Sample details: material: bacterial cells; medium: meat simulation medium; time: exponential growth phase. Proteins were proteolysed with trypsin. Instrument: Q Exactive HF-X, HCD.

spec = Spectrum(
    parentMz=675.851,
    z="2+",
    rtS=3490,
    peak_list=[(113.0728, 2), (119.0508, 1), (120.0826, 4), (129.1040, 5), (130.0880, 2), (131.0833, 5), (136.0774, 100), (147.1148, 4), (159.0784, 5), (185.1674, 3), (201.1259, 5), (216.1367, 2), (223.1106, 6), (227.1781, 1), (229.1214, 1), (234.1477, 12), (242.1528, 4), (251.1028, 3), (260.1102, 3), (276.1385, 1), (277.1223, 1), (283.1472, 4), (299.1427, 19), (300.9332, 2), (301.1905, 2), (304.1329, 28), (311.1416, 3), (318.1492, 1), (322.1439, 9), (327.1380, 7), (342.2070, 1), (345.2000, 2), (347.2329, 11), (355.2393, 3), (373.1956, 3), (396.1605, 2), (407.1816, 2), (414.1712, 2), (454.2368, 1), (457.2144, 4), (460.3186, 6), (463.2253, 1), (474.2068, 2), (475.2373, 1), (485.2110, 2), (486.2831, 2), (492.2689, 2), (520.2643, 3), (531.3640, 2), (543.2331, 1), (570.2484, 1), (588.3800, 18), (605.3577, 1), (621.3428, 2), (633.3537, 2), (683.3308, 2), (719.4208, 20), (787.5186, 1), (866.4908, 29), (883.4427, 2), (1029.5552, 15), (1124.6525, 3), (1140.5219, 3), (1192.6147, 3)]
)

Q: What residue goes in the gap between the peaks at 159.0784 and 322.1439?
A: The peaks are 163.0655 apart, matching tyrosine (Y) with residue mass 163.0633.

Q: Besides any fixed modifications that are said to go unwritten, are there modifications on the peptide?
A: No, nothing to report.

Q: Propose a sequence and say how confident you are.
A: {"ASYYFMGALLSK": 0.99}

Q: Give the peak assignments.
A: y1 +K 147.1148; y2 +S 234.1477; y3 +L 347.2329; y4 +L 460.3186; y6 +GA 588.3800; y7 +M 719.4208; y8 +F 866.4908; y9 +Y 1029.5552; y10 +Y 1192.6147; b2 +AS 159.0784; b3 +Y 322.1439; b4 +Y 485.2110; y1-H2O 129.1040; y1-NH3 130.0880; y2-H2O 216.1367; b3-H2O 304.1329; a2 131.0833; a4 457.2144; internal LS 201.1259; internal LL 227.1781; internal GAL 242.1528; internal MGA 260.1102; internal YF-CO 283.1472; internal YY-CO 299.1427; internal YF 311.1416; internal YY 327.1380; internal GALL 355.2393; internal MGAL 373.1956; internal SYY-H2O 396.1605; internal FMGA 407.1816; internal SYY 414.1712; internal YYF 474.2068; immonium F 120.0826; immonium Y 136.0774

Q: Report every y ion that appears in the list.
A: y1, y2, y3, y4, y6, y7, y8, y9 and y10.